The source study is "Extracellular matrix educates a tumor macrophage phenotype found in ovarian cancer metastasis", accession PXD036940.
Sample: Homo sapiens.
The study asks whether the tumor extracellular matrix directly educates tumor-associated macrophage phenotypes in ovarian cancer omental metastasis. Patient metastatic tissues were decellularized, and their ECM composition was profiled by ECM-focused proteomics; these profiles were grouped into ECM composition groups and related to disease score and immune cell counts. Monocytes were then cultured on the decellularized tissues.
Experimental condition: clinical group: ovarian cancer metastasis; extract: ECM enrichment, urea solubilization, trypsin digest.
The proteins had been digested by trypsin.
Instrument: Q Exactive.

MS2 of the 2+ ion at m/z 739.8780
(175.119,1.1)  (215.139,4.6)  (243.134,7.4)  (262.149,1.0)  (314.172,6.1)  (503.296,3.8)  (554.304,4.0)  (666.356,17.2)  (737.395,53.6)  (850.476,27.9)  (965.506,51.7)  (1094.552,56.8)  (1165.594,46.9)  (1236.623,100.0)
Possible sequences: {"LEAAEDIAYQLSR": "confident, 99%"}
Mods: none; Chemical formula: C64H103N17O23; Precursor error: +0.1 ppm; Matched intensity: 99%; Bonds covered: 10 of 12; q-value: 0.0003; Measured neutral mass: 1477.741 Da; Order taken from the database: L1-E2, Q10-L11
Peak identities: y1+ = 175.12; y2+ = 262.15; y4+ = 503.30; y5+ = 666.36; y6+ = 737.40; y7+ = 850.48; y8+ = 965.51; y9+ = 1094.55; y10+ = 1165.59; y11+ = 1236.62; b2+ = 243.13; b3+ = 314.17; a2+ = 215.14